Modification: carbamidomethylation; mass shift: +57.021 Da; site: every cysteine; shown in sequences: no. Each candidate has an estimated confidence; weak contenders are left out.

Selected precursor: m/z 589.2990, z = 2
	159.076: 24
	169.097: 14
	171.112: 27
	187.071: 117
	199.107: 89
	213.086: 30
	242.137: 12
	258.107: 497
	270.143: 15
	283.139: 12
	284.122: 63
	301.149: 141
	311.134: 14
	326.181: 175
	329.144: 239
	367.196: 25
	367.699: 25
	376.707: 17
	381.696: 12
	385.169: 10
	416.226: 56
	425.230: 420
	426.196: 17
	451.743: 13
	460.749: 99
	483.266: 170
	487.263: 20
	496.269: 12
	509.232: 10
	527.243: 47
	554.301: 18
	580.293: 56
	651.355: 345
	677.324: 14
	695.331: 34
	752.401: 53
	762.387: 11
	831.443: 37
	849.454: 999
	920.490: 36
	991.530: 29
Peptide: GEAAPTPAPGPGR
Reliability: 99%
Molecular formula: C50H80N16O17; Calculated monoisotopic mass: 1176.5887 Da; Explained intensity: 96%; Cleavages seen: 7 of 12; Residues whose order the peaks leave open: G1-E2, P9-R13
Annotation:
- 159.076: a2+
- 169.097: AP internal
- 171.112: PT-CO internal
- 187.071: b2+
- 199.107: PT internal
- 258.107: b3+
- 270.143: APT internal
- 301.149: a4+
- 311.134: b4-H2O+
- 326.181: y7++
- 329.144: b4+
- 367.196: APTP internal
- 367.699: y8-H2O++
- 376.707: y8++
- 416.226: y9-H2O++
- 425.230: y9++
- 426.196: b5+
- 451.743: y10-H2O++
- 460.749: y10++
- 483.266: y5+
- 487.263: y11-H2O++
- 496.269: y11++
- 509.232: b6-H2O+
- 527.243: b6+
- 554.301: y6+
- 580.293: precursor-H2O++
- 651.355: y7+
- 677.324: b8-H2O+
- 695.331: b8+
- 752.401: y8+
- 831.443: y9-H2O+
- 849.454: y9+
- 920.490: y10+
- 991.530: y11+

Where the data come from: The sample: run type: standard. Dissociation method: HCD. Sample: chemically synthesised peptides.